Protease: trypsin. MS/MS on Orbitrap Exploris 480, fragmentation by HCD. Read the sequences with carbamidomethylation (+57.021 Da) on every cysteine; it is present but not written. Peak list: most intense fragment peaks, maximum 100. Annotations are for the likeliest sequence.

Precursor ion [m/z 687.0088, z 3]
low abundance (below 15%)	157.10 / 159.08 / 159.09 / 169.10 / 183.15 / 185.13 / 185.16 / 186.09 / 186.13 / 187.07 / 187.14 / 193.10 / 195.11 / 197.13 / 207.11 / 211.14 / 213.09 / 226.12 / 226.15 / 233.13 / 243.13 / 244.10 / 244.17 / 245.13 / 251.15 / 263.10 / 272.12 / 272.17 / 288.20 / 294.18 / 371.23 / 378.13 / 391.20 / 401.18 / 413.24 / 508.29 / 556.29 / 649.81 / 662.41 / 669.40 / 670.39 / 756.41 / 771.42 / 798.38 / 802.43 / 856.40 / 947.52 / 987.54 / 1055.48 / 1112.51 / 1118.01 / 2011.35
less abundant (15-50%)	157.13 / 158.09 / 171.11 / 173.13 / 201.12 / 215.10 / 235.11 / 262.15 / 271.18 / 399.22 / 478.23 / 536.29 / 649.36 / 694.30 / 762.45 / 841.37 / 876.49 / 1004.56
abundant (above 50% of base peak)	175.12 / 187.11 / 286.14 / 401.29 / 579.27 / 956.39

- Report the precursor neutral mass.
  2058.005 Da, where the mass equals 3 times (m/z − 1.00728).

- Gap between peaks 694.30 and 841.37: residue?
  Difference 147.07, in line with phenylalanine (F) (residue mass 147.07).

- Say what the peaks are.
  157.10 internal-GV; 157.13 internal-AL-CO; 158.09 y1-NH3; 171.11 internal-VA; 175.12 y1; 185.13 internal-AL; 186.09 internal-NA; 187.11 a2; 215.10 b2; 235.11 internal-DF-CO; 245.13 y2-NH3; 251.15 internal-LH; 262.15 y2; 263.10 internal-DF; 272.12 internal-GVD; 286.14 b3; 378.13 internal-DFD; 391.20 y3; 399.22 b4; 478.23 y4; 508.29 a5; 536.29 b5; 579.27 y5; 649.36 b6; 694.30 y6; 762.45 b7; 841.37 y7; 876.49 b8; 947.52 b9; 956.39 y8; 987.54 b10-NH3; 1004.56 b10; 1055.48 y9

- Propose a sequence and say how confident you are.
    DVALHLLNAGVDFDTSESR, 99%